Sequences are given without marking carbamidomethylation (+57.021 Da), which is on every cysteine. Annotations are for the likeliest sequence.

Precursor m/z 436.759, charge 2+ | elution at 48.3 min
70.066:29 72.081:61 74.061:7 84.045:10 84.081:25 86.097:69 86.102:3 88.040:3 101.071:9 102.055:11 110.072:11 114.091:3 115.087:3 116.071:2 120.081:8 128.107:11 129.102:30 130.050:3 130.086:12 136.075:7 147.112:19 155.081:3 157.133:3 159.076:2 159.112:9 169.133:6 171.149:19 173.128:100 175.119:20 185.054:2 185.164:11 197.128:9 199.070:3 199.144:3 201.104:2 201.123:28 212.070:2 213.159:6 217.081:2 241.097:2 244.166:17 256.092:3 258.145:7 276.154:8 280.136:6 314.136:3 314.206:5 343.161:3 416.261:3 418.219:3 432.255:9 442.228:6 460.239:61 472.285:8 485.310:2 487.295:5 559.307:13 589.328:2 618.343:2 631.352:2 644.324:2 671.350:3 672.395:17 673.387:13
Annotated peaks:
- 147.112: y1
- 276.154: y2
- 460.239: y4
- 559.307: y5
- 672.395: y6
- 201.123: b2
- 314.206: b3
- 129.102: y1-18
- 130.086: y1-17
- 258.145: y2-18
- 442.228: y4-18
- 74.061: a1
- 173.128: a2
- 169.133: int. VP-28
- 185.164: int. VI-28
- 197.128: int. VP
- 199.070: int. SE-18
- 213.159: int. VI
- 217.081: int. SE
- 314.136: int. PSE
- 70.066: imm. P
- 72.081: imm. V
- 84.045: imm. E-18
- 84.081: imm. K-17
- 86.097: imm. L/I
- 102.055: imm. E
Match: TVIVPSEK (near certain)
Modified residues: none
Calculated mass: 871.5015 Da
Explained intensity: 72%
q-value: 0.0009
Protein: Rho GTPase-activating protein 21 (Arhgap21, Q6DFV3)
Position in protein: 269-276
Neutral mass: 871.503 Da
Stretches of unproven order: T1-V2, P5-S6

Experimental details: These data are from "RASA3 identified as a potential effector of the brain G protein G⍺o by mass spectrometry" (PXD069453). The biological material was derived from Mus musculus. The sample: material: whole brain lysate immunoprecipitate; treatment: anti-Gαo IP, GTPγS; dose: 100 µM nucleotide; extract: gel plug in-gel tryptic digest. Proteins were cut into peptides with trypsin. Spectra from Q Exactive Plus.